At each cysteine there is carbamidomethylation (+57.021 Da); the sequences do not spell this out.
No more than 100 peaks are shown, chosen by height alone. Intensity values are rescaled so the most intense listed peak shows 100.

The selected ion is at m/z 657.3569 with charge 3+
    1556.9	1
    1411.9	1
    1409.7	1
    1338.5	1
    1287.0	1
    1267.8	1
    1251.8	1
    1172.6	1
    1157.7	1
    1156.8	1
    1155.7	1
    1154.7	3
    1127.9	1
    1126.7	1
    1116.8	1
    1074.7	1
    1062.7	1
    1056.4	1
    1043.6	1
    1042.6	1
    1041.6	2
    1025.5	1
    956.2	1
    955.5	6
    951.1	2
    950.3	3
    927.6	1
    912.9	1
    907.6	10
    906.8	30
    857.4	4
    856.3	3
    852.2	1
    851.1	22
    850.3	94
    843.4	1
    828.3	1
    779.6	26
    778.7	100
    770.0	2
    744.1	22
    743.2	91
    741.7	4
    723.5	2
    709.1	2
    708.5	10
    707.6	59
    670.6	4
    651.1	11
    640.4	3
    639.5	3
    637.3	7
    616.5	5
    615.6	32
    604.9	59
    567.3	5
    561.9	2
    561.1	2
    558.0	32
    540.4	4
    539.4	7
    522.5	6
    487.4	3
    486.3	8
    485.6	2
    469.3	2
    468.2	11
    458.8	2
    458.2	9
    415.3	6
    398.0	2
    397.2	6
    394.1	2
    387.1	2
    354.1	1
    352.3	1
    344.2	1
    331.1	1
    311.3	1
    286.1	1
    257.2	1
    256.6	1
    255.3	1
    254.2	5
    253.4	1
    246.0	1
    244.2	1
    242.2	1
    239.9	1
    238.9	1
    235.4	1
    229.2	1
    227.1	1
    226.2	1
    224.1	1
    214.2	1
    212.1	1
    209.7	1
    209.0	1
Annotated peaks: y9++ 522.5, y10++ +A 558.0, y11++ +D 615.6, y12++ +A 651.1, y13++ +I 707.6, y14++ +A 743.2, y15++ +A 778.7, y16++ +E(me) 850.3, y16+++ 567.3, y17++ +L 906.8, y17+++ 604.9, y18++ +S 950.3, b4 415.3, b5 +A 486.3, b3-H2O 254.2, b4-H2O 397.2, b5-H2O 468.2, b6-H2O 539.4, b8-H2O 723.5, a4 387.1, a5 or y8++ 458.2, b4-H2O isotope 398.0, b5-H2O isotope 469.3, b5 isotope 487.4
Likeliest peptide: ASLE(me)AAIADAEQRGELAIK [90%]
PTMs: methylation on E4
Elemental formula: C84H144N24O30
Cleavages seen: 10 of 18
Source protein: Keratin, type II cytoskeletal 8 (KRT8, P05787)
Protein positions: 329-347
Taxon: Homo sapiens
Observed mass: 1969.049 Da

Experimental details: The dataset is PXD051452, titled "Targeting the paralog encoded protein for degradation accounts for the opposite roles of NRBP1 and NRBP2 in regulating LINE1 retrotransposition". This sample is of Homo sapiens origin. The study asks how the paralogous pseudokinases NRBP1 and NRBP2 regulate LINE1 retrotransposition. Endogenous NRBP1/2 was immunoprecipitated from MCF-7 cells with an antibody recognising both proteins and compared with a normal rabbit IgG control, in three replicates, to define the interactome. Sample details: strain: MCF-7; material: cells; extract: immunoprecipitate, in-gel trypsin digest. The enzyme used for digestion was trypsin. MS2 resolution: low (0.5 m/z tolerance).